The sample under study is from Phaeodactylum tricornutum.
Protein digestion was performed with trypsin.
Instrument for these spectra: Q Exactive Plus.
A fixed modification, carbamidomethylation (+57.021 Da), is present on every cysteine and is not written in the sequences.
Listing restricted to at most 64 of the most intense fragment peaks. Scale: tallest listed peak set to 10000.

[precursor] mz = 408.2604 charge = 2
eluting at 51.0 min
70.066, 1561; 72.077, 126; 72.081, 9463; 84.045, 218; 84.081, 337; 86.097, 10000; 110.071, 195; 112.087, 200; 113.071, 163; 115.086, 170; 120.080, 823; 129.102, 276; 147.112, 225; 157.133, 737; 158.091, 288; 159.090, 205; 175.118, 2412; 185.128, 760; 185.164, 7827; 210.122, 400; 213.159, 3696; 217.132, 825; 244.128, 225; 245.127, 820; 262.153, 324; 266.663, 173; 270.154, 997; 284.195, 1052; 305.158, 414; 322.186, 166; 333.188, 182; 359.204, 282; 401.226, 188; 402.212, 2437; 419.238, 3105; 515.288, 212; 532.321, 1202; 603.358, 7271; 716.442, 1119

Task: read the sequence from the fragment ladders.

Precursor m/z = 408.2604, charge = 2+, neutral mass = 814.506 Da.

y-ion ladder, read starting at the C-terminus, from H2O plus a proton (19.018):
y1 175.118: +156.100 = R
y2 322.186: +147.068 = F
y3 419.238: +97.052 = P
y4 532.321: +113.083 = L/I
y5 603.358: +71.037 = A
y6 716.442: +113.084 = L/I
Delta mass, final y ion to intact peptide (MH+): 99.07 = V

The b ladder begins at 1.007 (a proton) and is read from the N-terminus:
b2 213.159: +212.152 = possibly L/I + V (order not shown)
b3 284.195: +71.036 = A

The assignment is VLALPFR, and calculation gives its mass as 814.507 Da. These steps cannot tell L from I.

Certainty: almost certain
Peak assignments: 175.118 y1, 322.186 y2, 419.238 y3, 532.321 y4, 266.663 y4++, 603.358 y5, 716.442 y6, 213.159 b2, 284.195 b3, 158.091 y1-NH3, 305.158 y2-NH3, 401.226 y3-H2O, 402.212 y3-NH3, 185.164 a2, 157.133 internal-LA-CO, 185.128 internal-LA, 217.132 internal-PF-CO, 245.127 internal-PF, 70.066 imm. P, 72.081 imm. V, 86.097 imm. L/I, 112.087 imm. R-NH3, 120.080 imm. F